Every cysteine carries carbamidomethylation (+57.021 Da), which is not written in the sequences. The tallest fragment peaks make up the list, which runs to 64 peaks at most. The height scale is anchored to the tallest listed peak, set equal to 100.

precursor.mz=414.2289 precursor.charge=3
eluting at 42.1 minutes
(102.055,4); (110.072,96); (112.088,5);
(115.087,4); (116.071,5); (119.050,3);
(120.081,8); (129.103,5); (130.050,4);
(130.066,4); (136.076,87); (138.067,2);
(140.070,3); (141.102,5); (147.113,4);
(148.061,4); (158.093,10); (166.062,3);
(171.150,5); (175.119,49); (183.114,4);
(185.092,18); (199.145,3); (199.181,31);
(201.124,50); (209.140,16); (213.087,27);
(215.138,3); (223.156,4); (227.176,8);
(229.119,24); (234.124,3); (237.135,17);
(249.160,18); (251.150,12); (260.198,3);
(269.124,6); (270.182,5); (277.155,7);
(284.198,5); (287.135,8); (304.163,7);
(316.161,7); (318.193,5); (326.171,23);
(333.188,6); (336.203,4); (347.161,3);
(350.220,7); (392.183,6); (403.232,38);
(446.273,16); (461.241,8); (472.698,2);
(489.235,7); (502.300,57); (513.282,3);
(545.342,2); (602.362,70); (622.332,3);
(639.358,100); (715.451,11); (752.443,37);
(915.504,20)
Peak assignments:
* 175.119 = y1
* 304.163 = y2
* 403.232 = y3
* 502.300 = y4
* 639.358 = y5
* 752.443 = y6
* 915.504 = y7
* 213.087 = b2
* 326.171 = b3
* 489.235 = b4
* 158.093 = y1-NH3
* 287.135 = y2-NH3
* 622.332 = y5-NH3
* 185.092 = a2
* 461.241 = a4
* 171.150 = internal-VV-CO
* 199.145 = internal-VV
* 201.124 = internal-DL-CO
* 209.140 = internal-HV-CO
* 223.156 = internal-LH-CO
* 229.119 = internal-DL
* 237.135 = internal-HV
* 249.160 = internal-LY-CO
* 251.150 = internal-LH
* 277.155 = internal-LY
* 336.203 = internal-HVV
* 350.220 = internal-LHV
* 392.183 = internal-DLY
* 513.282 = internal-YLHV
* 102.055 = Imm-E
* 110.072 = Imm-H
* 112.088 = Imm-R-NH3
* 136.076 = Imm-Y
Assignment: PDLYLHVVER
Match probability: 99%
Formula: C57H89N15O16
Calculated monoisotopic mass: 1239.6612 Da
Error: +3.0 ppm
Backbone bonds with an ion: 8 of 9
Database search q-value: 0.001
Source protein: 4-hydroxybutyryl-CoA dehydratase/vinylacetyl-CoA-Delta-isomerase (HMPREF9195_01869, A0AA87NQI7)
Peptide ends: one end was not made by the enzyme
Stretches of unproven order: P1-D2

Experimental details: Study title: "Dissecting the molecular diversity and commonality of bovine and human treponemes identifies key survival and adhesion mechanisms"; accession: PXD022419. Conditions of this sample: material: cell pellet. Proteolysis: trypsin. The instrument used was Q Exactive.